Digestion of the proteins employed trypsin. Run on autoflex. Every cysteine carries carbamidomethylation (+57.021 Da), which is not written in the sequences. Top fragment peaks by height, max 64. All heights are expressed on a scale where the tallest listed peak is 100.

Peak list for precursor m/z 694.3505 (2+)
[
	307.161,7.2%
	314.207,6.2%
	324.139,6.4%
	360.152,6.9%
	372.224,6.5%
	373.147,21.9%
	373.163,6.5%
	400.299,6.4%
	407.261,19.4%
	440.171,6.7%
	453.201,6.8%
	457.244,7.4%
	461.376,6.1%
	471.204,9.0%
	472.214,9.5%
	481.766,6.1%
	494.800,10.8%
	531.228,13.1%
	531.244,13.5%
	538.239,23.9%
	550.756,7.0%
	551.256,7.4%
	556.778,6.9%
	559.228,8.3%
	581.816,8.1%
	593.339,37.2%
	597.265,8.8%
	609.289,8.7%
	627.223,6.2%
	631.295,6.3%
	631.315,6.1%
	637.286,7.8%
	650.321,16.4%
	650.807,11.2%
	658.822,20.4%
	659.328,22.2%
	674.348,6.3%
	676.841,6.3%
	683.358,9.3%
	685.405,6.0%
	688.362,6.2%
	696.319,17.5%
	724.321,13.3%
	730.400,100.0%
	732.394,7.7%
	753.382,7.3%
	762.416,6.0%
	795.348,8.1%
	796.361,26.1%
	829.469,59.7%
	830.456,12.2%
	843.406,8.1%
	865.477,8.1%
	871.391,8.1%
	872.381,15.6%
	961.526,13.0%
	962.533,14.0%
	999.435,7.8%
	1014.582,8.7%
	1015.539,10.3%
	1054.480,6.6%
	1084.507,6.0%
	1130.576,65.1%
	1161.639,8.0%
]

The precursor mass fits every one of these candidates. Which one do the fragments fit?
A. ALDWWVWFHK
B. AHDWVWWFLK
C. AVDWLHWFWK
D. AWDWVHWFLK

Answer: D
Looking at matched b and y ions, we get 1 for A, 5 for B, 3 for C and 10 for D.

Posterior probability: 0.99
Fragment matches: 407.261: y(3), 593.339: y(4), 730.400: y(5), 829.469: y(6), 1015.539: y(7), 1130.576: y(8), 658.822: y(9)(2+), 373.147: b(3), 559.228: b(4), 795.348: b(6), 556.778: y(8)-H2O(2+), 650.321: y(9)-NH3(2+), 531.228: a(4), 538.239: internal DWVH, 609.289: internal WVHW, 659.328: y(9)(2+) M+1